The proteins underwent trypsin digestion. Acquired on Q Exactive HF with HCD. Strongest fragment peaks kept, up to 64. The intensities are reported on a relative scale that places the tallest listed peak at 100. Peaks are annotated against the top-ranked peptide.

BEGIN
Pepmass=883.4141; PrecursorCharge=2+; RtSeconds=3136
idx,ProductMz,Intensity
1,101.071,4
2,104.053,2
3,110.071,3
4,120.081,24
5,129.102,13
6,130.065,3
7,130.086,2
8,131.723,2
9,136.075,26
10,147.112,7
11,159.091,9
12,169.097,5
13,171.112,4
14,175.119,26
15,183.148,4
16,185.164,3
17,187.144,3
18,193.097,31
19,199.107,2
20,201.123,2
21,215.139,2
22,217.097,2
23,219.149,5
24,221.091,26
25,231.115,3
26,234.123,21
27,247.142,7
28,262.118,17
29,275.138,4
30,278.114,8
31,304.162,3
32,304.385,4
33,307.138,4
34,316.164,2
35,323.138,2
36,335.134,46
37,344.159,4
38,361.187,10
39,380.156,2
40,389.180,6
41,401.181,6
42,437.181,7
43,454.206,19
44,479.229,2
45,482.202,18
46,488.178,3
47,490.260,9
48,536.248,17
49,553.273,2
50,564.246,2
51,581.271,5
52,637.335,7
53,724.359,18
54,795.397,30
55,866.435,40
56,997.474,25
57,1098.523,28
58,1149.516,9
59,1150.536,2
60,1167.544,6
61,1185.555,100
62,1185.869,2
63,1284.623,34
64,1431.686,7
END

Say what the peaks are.
immonium M 104.053, immonium F 120.081, immonium Y 136.075, y1 175.119, a2 193.097, int FV-CO 219.149, b2 221.091, int NF-CO 234.123, int FV 247.142, int NF 262.118, int YN 278.114, y2 304.162, a3 307.138, b3 335.134, int NFV 361.187, a4 454.206, b4 482.202, y4 490.260, a5 553.273, b5-NH3 564.246, b5 581.271, y5 637.335, y6 724.359, y7 795.397, y8 866.435, y9 997.474, y10 1098.523, y11-H2O 1167.544, y11 1185.555, y12 1284.623, y13 1431.686

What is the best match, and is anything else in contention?
GYNFVSTMAASFSVER
Certainty: 0.99

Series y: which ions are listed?
y1, y2, y4, y5, y6, y7, y8, y9, y10, y11, y12 and y13.

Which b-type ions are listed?
b2, b3, b4 and b5.

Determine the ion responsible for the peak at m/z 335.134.
The peak at m/z 335.134 is b3: the first 3 residues (GYN), charge 1+.

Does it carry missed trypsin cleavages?
Zero.